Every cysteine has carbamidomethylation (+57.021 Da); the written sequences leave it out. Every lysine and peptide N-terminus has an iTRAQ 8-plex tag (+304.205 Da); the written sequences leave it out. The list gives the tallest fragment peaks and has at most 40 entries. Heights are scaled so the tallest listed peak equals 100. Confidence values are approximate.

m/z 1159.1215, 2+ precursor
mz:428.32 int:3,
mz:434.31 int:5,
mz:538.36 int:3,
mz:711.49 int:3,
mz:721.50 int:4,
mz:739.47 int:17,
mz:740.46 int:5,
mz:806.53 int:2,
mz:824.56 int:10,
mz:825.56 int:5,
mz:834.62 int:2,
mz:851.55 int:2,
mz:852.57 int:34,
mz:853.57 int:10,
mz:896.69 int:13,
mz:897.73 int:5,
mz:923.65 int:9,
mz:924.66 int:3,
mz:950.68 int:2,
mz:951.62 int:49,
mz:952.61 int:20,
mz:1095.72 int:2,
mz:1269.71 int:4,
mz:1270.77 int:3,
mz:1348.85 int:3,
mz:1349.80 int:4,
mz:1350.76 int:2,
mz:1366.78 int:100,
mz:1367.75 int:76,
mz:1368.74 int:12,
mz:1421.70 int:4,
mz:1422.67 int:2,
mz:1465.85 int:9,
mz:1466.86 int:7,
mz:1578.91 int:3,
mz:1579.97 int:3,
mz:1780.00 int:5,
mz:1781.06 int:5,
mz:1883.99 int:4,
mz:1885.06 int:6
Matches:
1. ESW(diox)LVPGSNDLLLEVGPR: 40%
Ions assigned:
- y4, 428.32
- b1, 434.31
- a3, 711.49
- b3-H2O, 721.50
- b3, 739.47
- b3 isotope, 740.46
- a4, 824.56
- b4-H2O, 834.62
- b4, 852.57
- b4 isotope, 853.57
- y8, 896.69
- y8 isotope, 897.73
- a5, 923.65
- b5, 951.62
- b5 isotope, 952.61
- y12, 1269.71
- y12 isotope, 1270.77
- y13-H2O, 1348.85
- y13-NH3, 1349.80
- y13-NH3 isotope, 1350.76
- y13, 1366.78
- y13 isotope, 1367.75
- b10, 1421.70
- b10 isotope, 1422.67
- y14, 1465.85
- y14 isotope, 1466.86
- y15, 1578.91
- y15 isotope, 1579.97
- y16-NH3, 1780.00
- y16-NH3 isotope, 1781.06
- y17, 1883.99
- y17 isotope, 1885.06

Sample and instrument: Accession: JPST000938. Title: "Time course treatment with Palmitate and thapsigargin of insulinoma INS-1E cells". The origin of the sample is Rattus rattus. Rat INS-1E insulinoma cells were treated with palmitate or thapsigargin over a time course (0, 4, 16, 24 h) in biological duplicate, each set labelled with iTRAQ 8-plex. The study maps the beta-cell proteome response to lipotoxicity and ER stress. Experimental condition: material: INS-1E insulinoma cells; strain: INS-1E. Proteolysis was carried out with trypsin. The peptide ions were fragmented by CID; the mass spectrometer was LTQ Orbitrap Velos. Fragment tolerance: 0.5 m/z.